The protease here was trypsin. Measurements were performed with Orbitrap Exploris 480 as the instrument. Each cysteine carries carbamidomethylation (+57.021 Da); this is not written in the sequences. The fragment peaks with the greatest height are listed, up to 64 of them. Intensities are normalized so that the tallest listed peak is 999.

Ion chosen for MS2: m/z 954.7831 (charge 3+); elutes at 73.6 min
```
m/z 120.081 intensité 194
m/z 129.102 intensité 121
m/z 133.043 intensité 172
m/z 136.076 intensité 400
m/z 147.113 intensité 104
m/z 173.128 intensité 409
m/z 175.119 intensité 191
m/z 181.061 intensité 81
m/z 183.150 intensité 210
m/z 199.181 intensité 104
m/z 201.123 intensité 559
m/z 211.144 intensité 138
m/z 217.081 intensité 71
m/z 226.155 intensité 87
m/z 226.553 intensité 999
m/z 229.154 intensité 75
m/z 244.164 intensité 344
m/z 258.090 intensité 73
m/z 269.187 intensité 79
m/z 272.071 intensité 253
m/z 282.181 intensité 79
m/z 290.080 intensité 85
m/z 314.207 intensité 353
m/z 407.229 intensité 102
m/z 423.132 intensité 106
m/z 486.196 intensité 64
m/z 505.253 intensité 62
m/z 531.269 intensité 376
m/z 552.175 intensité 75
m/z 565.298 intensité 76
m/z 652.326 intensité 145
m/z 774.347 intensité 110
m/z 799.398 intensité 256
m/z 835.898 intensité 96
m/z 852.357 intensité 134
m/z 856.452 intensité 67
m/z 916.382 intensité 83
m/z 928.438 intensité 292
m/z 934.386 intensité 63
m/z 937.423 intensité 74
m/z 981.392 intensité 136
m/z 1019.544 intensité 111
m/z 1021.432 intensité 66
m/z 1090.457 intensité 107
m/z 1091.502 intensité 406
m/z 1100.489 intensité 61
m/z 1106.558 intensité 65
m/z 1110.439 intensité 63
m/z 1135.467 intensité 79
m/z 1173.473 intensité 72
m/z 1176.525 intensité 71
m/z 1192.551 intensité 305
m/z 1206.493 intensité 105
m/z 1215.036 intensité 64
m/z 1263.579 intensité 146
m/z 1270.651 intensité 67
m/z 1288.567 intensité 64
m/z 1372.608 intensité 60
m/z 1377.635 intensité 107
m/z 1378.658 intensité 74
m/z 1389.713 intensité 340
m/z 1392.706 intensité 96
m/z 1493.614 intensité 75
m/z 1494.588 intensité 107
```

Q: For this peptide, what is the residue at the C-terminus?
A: It is lysine (K).

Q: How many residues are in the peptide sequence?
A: The peptide is 25 residues long.

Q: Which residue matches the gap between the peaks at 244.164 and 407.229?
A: Measured gap 163.065 versus residue mass 163.063: a match to tyrosine (Y).

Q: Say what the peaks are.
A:
imm F: 120.081
y1-18: 129.102
imm Y: 136.076
y1: 147.113
a2: 173.128
b2: 201.123
internal SE: 217.081
y2-18: 226.155
y2: 244.164
b3: 314.207
y3: 407.229
y5: 565.298
y6: 652.326
y7: 799.398
b15^2: 835.898
y8: 928.438
b9: 1019.544
y9: 1091.502
y10: 1192.551
y11: 1263.579
y12: 1377.635

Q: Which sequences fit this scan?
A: SLIIDGKEYSYSENATYEFSGTYPK (99%)

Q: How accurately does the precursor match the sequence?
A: The error is -0.3 ppm, given a calculated m/z of 954.7834.

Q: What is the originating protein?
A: Metalloendopeptidase-like membrane protein (Ferpe_0361, H9UAF8), residues 203 to 227.

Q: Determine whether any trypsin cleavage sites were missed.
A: The enzyme failed to cut after K7, giving a count of 1.